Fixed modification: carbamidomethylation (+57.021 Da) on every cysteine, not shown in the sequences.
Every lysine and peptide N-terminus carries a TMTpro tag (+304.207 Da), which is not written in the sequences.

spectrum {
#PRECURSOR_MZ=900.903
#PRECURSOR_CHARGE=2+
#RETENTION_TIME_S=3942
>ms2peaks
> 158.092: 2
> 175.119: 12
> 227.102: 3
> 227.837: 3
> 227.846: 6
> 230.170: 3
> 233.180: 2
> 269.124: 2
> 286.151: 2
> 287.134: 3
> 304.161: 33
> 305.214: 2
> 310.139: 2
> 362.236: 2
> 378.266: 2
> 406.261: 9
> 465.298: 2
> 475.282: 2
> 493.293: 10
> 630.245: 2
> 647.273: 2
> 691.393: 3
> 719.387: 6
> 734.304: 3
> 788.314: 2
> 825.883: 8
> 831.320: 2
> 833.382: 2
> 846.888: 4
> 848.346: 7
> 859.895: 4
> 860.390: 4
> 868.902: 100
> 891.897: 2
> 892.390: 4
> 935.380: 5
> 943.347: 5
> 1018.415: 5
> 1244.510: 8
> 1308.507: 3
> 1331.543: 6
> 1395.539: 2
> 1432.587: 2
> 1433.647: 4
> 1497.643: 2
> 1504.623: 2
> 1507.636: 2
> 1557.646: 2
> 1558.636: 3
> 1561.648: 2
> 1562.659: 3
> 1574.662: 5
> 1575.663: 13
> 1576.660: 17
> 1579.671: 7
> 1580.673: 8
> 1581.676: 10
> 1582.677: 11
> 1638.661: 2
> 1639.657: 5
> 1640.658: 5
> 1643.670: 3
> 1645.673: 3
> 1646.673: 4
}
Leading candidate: TSPEM(+15.99)SNSNNDER
Probability correct: 99%
Modified residues: oxidation on M5; Elemental formula: C63[13C]7H114N20[15N]2O31S; Theoretical neutral mass: 1799.7917 Da; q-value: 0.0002; Protein: Telomere-associated protein RIF1 (RIF1, Q5UIP0); Taxon: Homo sapiens; Observed mass: 1799.791 Da
Annotation:
- precursor-CH4SO++, 868.90
- y2+, 304.16
- y1+, 175.12
- b2+, 493.29
- b1+, 406.26
- y11-CH4SO+, 1244.51
- y7+, 848.35
- b4+, 719.39
- y12-CH4SO+, 1331.54
- y9-CH4SO+, 1018.42
- y8+, 935.38
- b11-CH4SO+, 1433.65
- precursor-NH3++, 892.39
- a4+, 691.39
- y11+, 1308.51
- y2-NH3+, 287.13
- y6+, 734.30
- b2-H2O+, 475.28
- y12+, 1395.54
- y1-NH3+, 158.09
- b11+, 1497.64
- precursor-H2O++, 891.90
- tag ion, 305.21
- y5-NH3+, 630.25
- y7-NH3+, 831.32
- y2-H2O+, 286.15
- a1+, 378.27
- y5+, 647.27
- a2+, 465.30

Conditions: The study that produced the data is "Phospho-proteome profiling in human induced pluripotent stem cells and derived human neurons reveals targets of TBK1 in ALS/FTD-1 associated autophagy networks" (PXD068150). The sample was prepared from Homo sapiens. Conditions of this sample: method: TMTpro 18-plex, Orbitrap HCD MS2. Protease used: trypsin. For these spectra the fragmentation method was HCD.